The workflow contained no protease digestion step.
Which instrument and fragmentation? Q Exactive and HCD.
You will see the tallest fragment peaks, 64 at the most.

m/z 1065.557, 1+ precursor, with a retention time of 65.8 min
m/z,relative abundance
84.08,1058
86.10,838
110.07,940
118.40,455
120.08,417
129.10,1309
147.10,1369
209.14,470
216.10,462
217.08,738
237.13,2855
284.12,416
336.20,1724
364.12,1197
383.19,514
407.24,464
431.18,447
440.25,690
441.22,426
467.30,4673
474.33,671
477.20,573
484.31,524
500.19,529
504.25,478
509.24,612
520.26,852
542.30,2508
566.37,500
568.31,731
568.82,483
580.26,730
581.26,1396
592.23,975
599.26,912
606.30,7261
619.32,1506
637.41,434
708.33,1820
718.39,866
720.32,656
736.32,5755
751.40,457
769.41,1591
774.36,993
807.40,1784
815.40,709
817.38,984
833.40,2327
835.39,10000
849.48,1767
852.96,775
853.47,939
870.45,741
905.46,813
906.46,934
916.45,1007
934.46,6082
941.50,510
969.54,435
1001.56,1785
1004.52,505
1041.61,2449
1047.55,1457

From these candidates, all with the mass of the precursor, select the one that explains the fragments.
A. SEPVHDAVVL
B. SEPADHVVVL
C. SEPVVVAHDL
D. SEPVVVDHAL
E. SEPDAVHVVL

E
A count of matched b and y ions gives 5 for A, 7 for B, 3 for C, 3 for D and 10 for E.

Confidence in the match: 0.99
Marked peaks: 86.10 imm. L/I | 110.07 imm. H | 209.14 internal VH-CO | 217.08 b2 | 237.13 internal VH | 284.12 internal PDA | 336.20 internal VHV | 383.19 internal PDAV | 407.24 internal AVHV | 467.30 y4 | 500.19 b5 | 566.37 y5 | 581.26 b6-H2O | 599.26 b6 | 619.32 internal PDAVHV | 637.41 y6 | 708.33 a7 | 736.32 b7 | 807.40 a8 | 817.38 b8-H2O | 835.39 b8 | 849.48 y8 | 916.45 b9-H2O | 934.46 b9 | 1047.55 precursor-H2O